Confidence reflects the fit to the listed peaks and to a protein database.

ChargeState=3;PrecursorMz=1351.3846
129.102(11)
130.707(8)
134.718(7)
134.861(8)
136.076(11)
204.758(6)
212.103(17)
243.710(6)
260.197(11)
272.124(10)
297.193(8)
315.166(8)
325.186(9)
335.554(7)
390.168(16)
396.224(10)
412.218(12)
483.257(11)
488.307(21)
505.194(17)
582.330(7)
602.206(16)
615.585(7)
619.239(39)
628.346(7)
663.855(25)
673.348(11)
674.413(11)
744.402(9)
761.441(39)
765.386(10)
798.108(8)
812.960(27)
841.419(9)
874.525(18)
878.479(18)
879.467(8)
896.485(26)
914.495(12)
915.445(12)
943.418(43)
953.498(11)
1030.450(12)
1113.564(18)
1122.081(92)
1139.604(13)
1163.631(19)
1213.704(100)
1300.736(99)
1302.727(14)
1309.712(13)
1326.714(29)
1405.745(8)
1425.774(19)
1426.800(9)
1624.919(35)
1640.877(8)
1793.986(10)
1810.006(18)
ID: GLGSVSPNALGPLYVVDGIPYEDNPNISPELISSVDILK [strong, 90%]
Modifications: none; Monoisotopic mass: 4051.1041 Da; Explained intensity: 71%; Protein match: TonB-dependent receptor plug (Celly_2491, F0RI27); Organism: Cellulophaga lytica
Annotation: 260.197 (y2 +LK), 488.307 (y4 +DI), 674.413 (y6 +SV), 761.441 (y7 +S), 874.525 (y8 +I), 1213.704 (y11 +PEL), 1300.736 (y12 +S), 1624.919 (y15 +PNI), 812.960 (y15²⁺), 1122.081 (y20²⁺), 315.166 (b4), 896.485 (b10), 953.498 (b11 +G), 1163.631 (b13 +PL), 1326.714 (b14 +Y), 1425.774 (b15 +V), 129.102 (y1-H2O), 1113.564 (y20-NH3²⁺), 396.224 (b5-H2O), 483.257 (b6-H2O), 765.386 (b9-H2O), 878.479 (b10-H2O), 879.467 (b10-NH3), 212.103 (internal PN), 272.124 (internal VDG), 325.186 (internal PNI), 390.168 (internal PYE), 412.218 (internal PNIS), 505.194 (internal PYED), 619.239 (internal PYEDN), 136.076 (imm. Y)

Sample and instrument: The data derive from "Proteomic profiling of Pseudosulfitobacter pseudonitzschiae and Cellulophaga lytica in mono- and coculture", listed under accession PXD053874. The study's record names Cellulophaga lytica and Pseudosulfitobacter pseudonitzschiae. Conditions of this sample: material: cells from agar colonies; medium: RMAR agar (1.2% agar). Peptides were produced with trypsin as the protease. For these measurements the instrument was Orbitrap Exploris 480 and fragmentation was done by HCD.